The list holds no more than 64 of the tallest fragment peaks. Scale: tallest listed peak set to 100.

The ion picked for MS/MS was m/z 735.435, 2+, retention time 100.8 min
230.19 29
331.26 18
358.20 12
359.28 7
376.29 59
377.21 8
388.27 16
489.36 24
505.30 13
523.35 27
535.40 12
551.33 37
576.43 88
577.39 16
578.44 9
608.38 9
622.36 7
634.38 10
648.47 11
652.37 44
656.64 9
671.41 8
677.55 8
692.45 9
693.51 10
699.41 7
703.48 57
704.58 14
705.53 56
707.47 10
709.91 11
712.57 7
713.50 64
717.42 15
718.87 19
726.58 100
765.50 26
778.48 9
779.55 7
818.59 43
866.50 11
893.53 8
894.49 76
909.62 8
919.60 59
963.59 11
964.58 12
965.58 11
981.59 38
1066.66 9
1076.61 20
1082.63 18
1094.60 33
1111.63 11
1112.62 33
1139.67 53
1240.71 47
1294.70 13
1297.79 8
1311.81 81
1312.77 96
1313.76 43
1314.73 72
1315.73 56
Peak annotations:
y1 +K[TMT6plex] 376.29
y2 +L 489.36
y3 +S 576.43
y4 +E 705.53
y5 +L 818.59
y6 +T 919.60
y7 +Y 1082.63
y8 +G 1139.67
b1 +[TMT6plex]-T 331.26
b2 +G 388.27
b3 +Y 551.33
b4 +T 652.37
b5 +L 765.50
b6 +E 894.49
b7 +S 981.59
b8 +L 1094.60
y1-H2O 358.20
b4-H2O 634.38
b7-H2O 963.59
b8-H2O 1076.61
a3 523.35
a6 866.50
a8 1066.66
precursor-H2O^2 726.58
y1+i 377.21
y3+i 577.39
Ranked matches:
* [TMT6plex]-TGYTLESLK[TMT6plex] (confidence 0.99)
Modifications: a TMT 6/10/11-plex tag on the N-terminus and a TMT 6/10/11-plex tag on K9; Chemical formula: C61[13C]8H114N12[15N]2O20; Calculated monoisotopic mass: 1468.8543 Da; Explained intensity: 52%; Backbone bonds with an ion: 8 of 8; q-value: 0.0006; From protein: Cyclin-A2 (CCNA2, P20248); Order taken from the database: none

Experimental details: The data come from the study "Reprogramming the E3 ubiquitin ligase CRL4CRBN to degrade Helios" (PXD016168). Sample source (organism): Homo sapiens. Sample details: run type: fraction series; strain: Jurkat; material: cells; health: T-cell acute lymphoblastic leukemia cell line; time: 4 hours; tmt channels: vehicle (DMSO) x3, ALV1 1 µM, ALV2 1 µM; fraction: 7. The peptides result from digestion with trypsin. Instrument: Orbitrap Fusion Lumos; fragmentation: CID. Fragment m/z values are accurate only to about 0.5.